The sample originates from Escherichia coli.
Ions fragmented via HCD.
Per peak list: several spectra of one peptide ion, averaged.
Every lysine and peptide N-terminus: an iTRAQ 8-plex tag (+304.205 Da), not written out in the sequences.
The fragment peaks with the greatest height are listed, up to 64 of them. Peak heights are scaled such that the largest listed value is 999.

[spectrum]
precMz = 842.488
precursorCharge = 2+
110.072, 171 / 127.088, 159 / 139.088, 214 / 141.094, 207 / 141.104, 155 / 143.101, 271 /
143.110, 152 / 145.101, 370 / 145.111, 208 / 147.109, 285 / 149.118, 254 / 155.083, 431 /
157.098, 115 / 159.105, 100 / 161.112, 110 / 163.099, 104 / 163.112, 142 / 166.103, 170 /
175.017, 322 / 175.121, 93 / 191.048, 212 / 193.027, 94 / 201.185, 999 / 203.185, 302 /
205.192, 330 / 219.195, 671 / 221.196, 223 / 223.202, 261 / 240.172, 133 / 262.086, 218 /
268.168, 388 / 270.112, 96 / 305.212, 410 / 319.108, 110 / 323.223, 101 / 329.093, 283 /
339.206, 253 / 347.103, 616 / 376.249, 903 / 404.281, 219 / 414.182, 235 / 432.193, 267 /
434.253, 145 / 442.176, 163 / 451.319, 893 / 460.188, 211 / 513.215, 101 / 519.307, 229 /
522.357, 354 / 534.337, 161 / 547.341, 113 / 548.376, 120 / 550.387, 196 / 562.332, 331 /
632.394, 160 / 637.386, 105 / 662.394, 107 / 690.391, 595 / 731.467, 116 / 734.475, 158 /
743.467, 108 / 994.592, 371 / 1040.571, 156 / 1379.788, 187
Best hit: AWQPFLDAK
Estimated confidence: 99%
Lower-ranked matches: none
Formula: C66[13C]14H122N18[15N]2O19
Bonds covered: 6 of 8
Taxon: Escherichia coli
Order taken from the database: P4-L6
Marked peaks:
b1 376.249
y1 451.319
b3 690.391
cleaved tag 305.212
y6 994.592
y2 522.357
b2 562.332
a2 534.337
a3 662.394
y3 637.386